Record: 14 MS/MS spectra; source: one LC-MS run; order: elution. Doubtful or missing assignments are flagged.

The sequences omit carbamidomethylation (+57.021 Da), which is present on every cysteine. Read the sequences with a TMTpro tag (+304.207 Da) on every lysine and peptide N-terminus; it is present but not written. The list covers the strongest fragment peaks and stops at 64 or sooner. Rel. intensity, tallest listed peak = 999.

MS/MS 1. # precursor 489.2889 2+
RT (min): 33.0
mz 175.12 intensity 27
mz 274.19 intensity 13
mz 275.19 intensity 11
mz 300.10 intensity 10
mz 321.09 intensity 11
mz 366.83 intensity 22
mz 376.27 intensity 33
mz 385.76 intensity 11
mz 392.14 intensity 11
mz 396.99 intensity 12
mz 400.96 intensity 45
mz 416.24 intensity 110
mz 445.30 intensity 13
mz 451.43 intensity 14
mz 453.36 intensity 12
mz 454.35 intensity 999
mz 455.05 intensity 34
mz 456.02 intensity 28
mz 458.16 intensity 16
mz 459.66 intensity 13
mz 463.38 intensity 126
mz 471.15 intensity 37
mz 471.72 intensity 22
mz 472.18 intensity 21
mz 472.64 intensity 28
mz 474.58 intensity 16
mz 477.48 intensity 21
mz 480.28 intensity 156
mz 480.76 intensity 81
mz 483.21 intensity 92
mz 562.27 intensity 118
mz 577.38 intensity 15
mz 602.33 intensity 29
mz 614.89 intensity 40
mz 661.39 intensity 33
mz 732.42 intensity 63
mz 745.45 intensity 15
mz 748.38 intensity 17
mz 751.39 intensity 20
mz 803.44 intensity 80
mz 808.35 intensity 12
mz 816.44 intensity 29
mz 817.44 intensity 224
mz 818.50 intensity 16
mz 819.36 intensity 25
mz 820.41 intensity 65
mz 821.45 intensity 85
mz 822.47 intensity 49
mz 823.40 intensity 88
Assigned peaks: 175.12 -> y1, 274.19 -> y2, 376.27 -> b1, 416.24 -> y4, 480.28 -> precursor-H2O(2+), 562.27 -> b3, 602.33 -> y6, 803.44 -> b6
Peptide candidates:
1. AADAAVR, probability 15%
2. AAGAEVR, probability 10%
Neutral mass: 976.563 Da

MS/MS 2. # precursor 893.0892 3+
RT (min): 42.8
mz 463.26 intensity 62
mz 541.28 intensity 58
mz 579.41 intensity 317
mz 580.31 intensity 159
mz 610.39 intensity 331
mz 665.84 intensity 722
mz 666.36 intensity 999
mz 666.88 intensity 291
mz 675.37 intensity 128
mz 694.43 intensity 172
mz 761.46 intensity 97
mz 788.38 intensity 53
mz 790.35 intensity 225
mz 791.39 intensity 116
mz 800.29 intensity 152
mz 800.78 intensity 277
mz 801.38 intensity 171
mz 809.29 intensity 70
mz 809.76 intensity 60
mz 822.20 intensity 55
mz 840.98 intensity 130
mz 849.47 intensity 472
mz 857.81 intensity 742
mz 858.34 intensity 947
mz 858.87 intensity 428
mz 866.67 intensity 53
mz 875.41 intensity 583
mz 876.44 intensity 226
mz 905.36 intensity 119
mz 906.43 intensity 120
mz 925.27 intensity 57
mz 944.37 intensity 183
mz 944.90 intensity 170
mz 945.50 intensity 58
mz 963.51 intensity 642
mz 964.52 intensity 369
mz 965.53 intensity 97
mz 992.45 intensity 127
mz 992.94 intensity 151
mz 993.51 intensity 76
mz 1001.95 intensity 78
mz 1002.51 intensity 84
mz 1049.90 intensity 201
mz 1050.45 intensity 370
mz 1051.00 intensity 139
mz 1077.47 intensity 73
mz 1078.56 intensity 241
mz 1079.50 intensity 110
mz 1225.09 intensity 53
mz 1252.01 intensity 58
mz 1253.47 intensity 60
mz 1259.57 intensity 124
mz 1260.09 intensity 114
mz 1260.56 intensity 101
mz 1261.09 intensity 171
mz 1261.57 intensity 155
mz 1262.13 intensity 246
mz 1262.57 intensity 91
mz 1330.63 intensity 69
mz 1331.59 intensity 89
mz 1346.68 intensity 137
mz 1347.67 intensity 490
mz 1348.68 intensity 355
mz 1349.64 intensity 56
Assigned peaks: no ion series assigned
Peptide candidates: unidentified
Neutral mass: 2676.246 Da

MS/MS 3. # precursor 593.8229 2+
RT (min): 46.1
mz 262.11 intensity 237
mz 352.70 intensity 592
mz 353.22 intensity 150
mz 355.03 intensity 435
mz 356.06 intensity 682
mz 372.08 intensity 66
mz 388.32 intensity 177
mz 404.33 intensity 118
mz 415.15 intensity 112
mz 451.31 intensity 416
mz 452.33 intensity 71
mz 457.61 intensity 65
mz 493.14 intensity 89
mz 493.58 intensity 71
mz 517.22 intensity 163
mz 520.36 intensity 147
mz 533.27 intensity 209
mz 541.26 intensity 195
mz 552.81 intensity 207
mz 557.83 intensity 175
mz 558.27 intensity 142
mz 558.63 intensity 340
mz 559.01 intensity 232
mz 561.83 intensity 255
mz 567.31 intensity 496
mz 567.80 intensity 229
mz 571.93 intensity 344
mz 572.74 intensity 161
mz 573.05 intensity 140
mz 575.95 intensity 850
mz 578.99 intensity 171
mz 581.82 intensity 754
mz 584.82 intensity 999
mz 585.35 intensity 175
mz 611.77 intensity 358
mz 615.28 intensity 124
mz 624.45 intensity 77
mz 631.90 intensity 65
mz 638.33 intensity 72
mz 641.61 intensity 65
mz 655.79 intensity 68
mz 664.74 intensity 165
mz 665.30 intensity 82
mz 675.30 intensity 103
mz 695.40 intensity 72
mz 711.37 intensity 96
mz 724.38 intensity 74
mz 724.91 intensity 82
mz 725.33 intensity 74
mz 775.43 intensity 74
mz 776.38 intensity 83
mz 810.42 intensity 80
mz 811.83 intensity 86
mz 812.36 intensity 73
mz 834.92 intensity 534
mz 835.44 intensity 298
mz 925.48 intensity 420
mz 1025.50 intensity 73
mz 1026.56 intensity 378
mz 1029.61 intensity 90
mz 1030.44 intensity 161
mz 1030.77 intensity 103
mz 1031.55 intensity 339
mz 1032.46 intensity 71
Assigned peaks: no ion series assigned
Peptide candidates: unidentified
Neutral mass: 1185.631 Da

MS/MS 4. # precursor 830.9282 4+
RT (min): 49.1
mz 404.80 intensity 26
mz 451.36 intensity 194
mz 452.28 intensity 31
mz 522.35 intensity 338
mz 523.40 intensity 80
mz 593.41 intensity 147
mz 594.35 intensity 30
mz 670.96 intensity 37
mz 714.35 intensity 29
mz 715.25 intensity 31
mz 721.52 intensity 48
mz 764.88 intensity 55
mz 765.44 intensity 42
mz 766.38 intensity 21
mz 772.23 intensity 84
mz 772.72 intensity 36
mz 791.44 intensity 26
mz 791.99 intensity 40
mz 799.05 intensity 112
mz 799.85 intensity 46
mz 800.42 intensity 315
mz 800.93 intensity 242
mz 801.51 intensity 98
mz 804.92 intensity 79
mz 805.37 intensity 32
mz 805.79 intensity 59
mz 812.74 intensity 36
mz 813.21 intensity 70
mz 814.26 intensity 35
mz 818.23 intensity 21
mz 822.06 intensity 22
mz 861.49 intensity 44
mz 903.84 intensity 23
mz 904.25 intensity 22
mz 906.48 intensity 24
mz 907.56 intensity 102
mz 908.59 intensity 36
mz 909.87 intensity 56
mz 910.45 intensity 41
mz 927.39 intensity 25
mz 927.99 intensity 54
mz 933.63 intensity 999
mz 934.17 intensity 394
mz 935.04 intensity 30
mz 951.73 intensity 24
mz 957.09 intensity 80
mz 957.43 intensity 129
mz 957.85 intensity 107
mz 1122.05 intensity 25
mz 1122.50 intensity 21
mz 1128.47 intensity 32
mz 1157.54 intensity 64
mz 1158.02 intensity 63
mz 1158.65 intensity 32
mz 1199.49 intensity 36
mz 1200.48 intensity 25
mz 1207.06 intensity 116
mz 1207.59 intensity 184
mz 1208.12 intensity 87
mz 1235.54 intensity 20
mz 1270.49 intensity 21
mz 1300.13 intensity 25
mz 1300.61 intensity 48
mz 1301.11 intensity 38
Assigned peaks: no ion series assigned
Peptide candidates: unassigned
Neutral mass: 3319.684 Da

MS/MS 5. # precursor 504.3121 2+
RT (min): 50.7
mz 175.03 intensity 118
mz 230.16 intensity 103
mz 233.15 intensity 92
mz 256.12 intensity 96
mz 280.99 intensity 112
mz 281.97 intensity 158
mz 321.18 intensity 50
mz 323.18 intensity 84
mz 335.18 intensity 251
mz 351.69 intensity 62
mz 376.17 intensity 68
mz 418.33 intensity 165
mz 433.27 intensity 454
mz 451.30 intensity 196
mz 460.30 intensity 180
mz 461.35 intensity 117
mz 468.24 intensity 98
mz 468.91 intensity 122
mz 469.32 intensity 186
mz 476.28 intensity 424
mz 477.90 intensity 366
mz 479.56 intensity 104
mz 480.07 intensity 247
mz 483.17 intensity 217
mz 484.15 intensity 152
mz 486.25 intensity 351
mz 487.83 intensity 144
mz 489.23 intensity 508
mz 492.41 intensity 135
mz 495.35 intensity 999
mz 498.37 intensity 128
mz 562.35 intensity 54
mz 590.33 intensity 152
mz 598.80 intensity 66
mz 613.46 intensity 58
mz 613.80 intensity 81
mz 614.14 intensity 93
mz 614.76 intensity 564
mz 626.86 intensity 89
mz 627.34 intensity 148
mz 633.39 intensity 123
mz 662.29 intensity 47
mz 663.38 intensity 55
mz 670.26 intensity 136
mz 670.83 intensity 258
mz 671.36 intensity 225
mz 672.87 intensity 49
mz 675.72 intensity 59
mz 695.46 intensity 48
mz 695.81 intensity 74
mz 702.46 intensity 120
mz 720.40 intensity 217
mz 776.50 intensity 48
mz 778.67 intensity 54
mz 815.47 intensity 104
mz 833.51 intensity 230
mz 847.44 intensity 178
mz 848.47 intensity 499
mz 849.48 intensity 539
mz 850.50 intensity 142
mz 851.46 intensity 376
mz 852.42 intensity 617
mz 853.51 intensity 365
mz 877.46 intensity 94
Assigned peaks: 175.03 -> y1, 418.33 -> b1, 495.35 -> precursor-H2O(2+), 562.35 -> b3, 590.33 -> y6, 633.39 -> b4, 702.46 -> b5-H2O, 720.40 -> b5, 815.47 -> b6-H2O, 833.51 -> b6
Peptide candidates:
1. LSGASIR, probability 45%
Neutral mass: 1006.610 Da

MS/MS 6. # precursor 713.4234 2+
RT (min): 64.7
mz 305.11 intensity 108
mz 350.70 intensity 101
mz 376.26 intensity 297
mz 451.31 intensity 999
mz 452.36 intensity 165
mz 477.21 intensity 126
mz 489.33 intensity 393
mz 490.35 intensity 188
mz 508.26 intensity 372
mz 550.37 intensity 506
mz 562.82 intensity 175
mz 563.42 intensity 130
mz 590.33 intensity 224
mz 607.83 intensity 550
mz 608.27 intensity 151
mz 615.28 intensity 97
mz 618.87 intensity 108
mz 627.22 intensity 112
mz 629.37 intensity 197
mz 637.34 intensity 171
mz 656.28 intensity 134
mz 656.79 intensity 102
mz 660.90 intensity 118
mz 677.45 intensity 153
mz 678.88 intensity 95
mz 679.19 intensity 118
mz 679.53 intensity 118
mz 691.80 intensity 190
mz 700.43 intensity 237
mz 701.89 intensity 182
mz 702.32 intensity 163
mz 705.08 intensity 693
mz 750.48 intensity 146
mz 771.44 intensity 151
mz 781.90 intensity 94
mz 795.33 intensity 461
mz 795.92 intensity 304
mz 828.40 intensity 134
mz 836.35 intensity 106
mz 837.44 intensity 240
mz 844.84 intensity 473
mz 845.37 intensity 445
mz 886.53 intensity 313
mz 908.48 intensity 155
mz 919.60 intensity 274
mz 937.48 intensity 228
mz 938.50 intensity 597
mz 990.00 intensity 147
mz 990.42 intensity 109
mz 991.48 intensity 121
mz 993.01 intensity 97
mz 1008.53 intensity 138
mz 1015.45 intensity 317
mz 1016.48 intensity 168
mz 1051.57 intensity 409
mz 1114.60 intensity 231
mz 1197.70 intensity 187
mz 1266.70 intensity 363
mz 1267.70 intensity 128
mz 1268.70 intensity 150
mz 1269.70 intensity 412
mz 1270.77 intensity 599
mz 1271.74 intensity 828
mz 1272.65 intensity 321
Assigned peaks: no ion series assigned
Peptide candidates: unassigned
Neutral mass: 1424.832 Da

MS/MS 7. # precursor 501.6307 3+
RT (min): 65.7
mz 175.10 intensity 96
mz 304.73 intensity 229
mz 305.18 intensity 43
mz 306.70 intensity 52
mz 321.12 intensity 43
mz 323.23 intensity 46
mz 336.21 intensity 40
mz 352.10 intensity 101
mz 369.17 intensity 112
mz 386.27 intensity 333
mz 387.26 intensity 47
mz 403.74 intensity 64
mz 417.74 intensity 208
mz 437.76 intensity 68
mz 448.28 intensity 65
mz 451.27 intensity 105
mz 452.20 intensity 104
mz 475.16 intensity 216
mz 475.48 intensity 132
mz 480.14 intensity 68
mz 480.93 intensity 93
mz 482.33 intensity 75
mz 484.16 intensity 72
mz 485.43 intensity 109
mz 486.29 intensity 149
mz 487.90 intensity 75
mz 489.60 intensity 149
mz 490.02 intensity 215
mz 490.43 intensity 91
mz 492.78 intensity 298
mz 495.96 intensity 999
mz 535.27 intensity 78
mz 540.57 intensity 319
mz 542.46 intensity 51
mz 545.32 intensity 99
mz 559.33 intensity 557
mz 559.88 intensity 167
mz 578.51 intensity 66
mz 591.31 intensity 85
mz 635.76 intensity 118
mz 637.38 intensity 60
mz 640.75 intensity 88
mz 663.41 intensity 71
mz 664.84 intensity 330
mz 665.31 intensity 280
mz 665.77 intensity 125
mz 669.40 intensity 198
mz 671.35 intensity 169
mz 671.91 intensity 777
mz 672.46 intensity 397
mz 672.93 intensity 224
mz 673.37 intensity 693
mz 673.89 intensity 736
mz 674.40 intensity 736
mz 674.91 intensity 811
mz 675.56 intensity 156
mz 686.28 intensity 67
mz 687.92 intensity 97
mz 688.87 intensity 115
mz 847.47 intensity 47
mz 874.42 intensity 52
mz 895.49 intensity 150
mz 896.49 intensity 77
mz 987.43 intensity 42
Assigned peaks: 175.10 -> y1, 304.73 -> b2(2+), 306.70 -> y5(2+), 369.17 -> y3-NH3, 386.27 -> y3, 387.26 -> y3 13C, 417.74 -> b4(2+), 448.28 -> y8(2+), 482.33 -> y4-NH3, 495.96 -> precursor-H2O(3+), 559.33 -> b7(2+), 591.31 -> b2-NH3, 664.84 -> b9(2+), 669.40 -> y6, 895.49 -> y8, 896.49 -> y8 13C
Peptide candidates:
1. FRPEGLIPNR, probability 80%
Neutral mass: 1501.870 Da

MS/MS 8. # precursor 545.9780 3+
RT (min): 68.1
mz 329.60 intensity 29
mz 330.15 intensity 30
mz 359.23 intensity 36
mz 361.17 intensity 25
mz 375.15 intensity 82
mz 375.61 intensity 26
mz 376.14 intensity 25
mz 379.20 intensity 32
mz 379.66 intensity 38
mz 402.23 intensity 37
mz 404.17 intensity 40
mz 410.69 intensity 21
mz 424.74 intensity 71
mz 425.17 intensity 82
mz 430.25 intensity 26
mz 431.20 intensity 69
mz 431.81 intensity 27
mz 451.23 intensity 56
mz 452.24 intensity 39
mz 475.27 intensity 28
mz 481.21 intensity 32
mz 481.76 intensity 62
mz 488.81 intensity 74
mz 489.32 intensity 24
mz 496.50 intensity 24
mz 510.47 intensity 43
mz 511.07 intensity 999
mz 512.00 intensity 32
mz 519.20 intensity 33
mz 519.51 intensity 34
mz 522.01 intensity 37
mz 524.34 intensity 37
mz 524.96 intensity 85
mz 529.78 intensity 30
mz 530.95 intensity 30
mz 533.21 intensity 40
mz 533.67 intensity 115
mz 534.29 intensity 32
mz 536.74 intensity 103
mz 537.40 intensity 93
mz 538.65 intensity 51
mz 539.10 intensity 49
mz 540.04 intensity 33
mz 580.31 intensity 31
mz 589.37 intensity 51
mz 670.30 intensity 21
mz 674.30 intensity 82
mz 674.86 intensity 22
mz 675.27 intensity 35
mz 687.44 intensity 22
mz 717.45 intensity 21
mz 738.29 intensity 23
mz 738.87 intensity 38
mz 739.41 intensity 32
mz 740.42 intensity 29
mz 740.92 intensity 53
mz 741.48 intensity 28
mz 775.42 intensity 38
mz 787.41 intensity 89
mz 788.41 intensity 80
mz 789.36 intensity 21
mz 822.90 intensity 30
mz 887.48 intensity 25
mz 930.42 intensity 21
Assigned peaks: no ion series assigned
Peptide candidates: unidentified
Neutral mass: 1634.912 Da

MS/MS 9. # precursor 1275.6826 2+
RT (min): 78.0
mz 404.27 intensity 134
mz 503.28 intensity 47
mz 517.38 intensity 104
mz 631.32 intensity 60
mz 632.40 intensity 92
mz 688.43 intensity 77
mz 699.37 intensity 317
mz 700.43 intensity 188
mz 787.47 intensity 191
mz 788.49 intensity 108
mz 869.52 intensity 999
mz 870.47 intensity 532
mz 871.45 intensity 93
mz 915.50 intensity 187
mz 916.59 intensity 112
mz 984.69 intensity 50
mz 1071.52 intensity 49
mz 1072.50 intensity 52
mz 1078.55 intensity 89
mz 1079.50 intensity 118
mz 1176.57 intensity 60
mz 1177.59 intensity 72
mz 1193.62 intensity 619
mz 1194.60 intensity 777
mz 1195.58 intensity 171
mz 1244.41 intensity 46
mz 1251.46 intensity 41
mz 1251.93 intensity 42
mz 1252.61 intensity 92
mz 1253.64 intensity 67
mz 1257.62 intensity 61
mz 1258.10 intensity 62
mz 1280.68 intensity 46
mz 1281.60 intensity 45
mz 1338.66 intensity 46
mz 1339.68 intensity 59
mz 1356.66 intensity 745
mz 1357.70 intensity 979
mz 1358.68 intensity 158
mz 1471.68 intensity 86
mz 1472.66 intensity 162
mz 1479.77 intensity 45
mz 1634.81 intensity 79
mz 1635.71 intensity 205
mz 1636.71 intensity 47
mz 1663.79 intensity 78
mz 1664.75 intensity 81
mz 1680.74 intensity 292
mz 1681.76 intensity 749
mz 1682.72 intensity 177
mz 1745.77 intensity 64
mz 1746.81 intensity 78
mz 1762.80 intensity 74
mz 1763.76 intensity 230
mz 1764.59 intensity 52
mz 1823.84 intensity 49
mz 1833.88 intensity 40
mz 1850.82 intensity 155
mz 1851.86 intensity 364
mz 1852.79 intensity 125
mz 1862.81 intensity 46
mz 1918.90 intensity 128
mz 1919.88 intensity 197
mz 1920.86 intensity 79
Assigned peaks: no ion series assigned
Peptide candidates: no confident match
Neutral mass: 2549.351 Da

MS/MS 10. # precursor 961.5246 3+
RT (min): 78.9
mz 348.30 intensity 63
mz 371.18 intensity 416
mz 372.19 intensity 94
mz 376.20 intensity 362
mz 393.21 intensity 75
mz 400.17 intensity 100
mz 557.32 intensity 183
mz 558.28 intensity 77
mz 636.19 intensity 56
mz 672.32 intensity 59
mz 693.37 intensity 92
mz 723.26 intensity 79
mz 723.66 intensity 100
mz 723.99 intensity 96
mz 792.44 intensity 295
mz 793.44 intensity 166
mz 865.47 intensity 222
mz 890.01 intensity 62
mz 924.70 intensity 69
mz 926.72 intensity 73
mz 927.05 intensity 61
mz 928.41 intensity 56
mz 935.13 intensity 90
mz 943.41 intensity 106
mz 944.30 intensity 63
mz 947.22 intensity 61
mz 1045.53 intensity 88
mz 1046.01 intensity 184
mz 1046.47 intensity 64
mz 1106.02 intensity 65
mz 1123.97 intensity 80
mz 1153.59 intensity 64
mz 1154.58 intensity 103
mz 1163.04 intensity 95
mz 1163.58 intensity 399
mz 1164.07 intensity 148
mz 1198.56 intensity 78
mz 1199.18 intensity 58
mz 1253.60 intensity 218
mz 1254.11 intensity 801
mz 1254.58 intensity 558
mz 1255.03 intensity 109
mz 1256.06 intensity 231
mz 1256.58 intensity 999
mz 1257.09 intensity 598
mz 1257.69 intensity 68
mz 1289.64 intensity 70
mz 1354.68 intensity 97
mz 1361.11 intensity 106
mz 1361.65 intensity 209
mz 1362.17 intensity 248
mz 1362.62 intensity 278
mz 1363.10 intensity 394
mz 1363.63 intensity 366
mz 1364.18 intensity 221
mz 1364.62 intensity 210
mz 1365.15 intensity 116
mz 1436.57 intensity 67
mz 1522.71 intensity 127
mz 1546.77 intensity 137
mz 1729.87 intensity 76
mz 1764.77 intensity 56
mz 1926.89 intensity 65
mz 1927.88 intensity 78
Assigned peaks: no ion series assigned
Peptide candidates: no reliable match
Neutral mass: 2881.552 Da

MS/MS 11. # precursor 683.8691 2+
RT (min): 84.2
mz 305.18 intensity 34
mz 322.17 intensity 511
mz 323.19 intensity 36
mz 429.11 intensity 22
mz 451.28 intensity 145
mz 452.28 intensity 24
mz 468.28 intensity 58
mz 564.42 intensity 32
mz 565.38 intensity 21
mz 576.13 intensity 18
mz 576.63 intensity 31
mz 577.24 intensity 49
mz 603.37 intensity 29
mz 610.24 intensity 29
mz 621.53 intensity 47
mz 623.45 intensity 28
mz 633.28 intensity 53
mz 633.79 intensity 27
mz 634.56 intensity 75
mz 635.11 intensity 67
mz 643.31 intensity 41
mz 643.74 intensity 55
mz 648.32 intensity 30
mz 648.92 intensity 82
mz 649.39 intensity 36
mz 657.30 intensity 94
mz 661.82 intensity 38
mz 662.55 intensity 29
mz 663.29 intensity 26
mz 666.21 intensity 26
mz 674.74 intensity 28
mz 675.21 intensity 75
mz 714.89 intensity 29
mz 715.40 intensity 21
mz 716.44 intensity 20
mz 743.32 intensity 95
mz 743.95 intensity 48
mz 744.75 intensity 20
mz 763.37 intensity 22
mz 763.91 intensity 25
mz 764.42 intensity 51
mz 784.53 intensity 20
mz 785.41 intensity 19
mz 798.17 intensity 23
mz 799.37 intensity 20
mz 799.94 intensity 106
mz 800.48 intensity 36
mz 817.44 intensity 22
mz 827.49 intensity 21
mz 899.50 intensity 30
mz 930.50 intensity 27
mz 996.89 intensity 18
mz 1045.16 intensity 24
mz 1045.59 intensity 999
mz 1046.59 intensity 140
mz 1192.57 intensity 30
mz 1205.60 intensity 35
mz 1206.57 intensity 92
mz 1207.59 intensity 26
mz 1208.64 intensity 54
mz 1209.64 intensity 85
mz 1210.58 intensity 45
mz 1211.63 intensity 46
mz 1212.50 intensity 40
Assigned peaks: 305.18 -> y2-NH3, 322.17 -> y2, 468.28 -> b1, 633.28 -> y5-H2O, 817.44 -> b4, 899.50 -> y7, 930.50 -> b5, 1045.59 -> b6, 1046.59 -> b6 13C, 1192.57 -> b7
Peptide candidates:
1. YFTTLDFR, probability 75%
Neutral mass: 1365.724 Da

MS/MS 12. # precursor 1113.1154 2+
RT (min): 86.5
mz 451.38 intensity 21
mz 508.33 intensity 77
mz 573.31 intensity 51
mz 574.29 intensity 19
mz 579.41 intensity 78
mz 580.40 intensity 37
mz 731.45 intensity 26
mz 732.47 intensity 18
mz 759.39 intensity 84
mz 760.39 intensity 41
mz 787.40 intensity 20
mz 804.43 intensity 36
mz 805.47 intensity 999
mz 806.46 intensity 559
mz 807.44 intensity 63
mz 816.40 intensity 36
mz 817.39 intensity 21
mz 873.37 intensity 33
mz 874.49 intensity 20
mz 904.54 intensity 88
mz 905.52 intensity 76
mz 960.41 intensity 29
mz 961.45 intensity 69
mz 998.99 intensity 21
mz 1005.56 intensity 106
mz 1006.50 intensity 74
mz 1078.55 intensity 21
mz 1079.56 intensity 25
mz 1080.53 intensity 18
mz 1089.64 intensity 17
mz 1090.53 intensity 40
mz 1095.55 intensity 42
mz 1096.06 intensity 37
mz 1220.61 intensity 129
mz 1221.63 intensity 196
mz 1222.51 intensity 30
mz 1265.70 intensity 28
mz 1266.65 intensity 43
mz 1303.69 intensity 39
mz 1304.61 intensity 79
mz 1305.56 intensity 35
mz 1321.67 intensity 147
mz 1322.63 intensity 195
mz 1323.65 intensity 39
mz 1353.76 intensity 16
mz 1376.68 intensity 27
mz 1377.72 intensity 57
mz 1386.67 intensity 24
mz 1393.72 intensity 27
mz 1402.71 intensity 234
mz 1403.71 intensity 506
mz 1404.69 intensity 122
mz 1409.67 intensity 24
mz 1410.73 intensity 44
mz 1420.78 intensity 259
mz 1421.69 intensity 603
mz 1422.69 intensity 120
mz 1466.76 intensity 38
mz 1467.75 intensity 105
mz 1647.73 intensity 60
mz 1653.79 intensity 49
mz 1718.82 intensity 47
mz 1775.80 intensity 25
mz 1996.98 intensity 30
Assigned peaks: no ion series assigned
Peptide candidates: no reliable match
Neutral mass: 2224.216 Da

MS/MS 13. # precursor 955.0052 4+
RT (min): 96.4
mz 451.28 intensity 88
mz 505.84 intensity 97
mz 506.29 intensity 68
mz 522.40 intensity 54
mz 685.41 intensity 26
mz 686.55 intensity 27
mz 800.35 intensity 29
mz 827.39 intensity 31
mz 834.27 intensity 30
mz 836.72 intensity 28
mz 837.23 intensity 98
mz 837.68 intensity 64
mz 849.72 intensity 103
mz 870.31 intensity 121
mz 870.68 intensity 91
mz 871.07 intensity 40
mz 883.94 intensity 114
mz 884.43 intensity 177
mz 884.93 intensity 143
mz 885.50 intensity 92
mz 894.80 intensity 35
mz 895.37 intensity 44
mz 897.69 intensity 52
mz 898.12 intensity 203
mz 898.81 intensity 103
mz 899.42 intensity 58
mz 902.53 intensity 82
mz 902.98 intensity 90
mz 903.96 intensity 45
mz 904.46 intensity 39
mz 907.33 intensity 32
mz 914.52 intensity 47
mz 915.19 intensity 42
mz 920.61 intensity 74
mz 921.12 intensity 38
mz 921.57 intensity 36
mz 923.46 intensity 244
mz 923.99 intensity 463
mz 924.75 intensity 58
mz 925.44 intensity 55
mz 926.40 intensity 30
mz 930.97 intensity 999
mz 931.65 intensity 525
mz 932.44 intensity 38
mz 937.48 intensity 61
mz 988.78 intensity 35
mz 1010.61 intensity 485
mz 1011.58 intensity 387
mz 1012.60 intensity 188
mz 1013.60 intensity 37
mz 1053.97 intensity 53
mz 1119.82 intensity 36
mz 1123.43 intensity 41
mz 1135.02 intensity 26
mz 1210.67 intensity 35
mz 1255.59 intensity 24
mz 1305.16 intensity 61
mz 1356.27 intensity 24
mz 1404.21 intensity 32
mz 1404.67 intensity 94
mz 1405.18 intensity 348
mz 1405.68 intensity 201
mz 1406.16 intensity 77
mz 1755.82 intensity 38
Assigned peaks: no ion series assigned
Peptide candidates: not identified
Neutral mass: 3815.992 Da

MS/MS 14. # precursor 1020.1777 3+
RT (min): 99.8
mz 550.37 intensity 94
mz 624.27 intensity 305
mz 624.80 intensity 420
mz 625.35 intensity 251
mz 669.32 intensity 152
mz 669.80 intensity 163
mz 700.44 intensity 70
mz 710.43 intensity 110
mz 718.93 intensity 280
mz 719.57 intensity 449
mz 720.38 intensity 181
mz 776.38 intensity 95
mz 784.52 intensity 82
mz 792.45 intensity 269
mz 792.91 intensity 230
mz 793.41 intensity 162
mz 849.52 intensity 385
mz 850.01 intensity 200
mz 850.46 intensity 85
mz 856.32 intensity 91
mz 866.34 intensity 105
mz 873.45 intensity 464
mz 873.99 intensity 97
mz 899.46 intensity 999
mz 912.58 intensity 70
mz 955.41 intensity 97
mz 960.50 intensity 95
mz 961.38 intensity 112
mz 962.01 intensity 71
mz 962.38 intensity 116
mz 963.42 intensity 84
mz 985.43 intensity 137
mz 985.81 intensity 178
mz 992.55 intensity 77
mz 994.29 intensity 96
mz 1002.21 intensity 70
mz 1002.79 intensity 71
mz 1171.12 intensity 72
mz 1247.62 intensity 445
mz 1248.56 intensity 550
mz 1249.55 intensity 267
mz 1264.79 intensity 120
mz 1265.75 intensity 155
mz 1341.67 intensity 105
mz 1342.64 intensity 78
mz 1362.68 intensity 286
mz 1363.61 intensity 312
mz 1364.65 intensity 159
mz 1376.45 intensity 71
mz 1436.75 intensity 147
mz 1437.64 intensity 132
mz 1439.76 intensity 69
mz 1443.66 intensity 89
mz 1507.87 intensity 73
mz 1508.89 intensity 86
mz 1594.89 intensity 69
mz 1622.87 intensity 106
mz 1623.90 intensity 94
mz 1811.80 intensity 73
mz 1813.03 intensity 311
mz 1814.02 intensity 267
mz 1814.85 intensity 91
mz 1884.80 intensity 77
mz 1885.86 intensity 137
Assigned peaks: 550.37 -> b3, 624.80 -> y11(2+), 718.93 -> b11(2+), 792.45 -> b12(2+), 849.52 -> b6, 873.45 -> y8-NH3, 955.41 -> b15(2+), 1247.62 -> y11, 1362.68 -> y12, 1436.75 -> b11, 1437.64 -> b11 13C, 1622.87 -> y14, 1623.90 -> y14 13C, 1811.80 -> b14
Peptide candidates:
1. SGTPTTPYDLVFLDPPYAVSDDDLR, probability 90%
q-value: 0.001 | Protein: Ribosomal RNA small subunit methyltransferase D (KY5_5748, A0A291QGX7) | Neutral mass: 3057.511 Da

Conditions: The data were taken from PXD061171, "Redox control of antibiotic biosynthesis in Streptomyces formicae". Species sampled: Streptomyces formicae. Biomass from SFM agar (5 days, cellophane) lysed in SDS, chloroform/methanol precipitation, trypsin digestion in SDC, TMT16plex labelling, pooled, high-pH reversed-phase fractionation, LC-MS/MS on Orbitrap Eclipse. Sample details: material: whole-cell biomass; medium: SFM agar; time: 5 days growth. Digest: trypsin. Acquisition: CID on Orbitrap Eclipse. Fragments were measured at unit resolution, so match them within 0.5 m/z.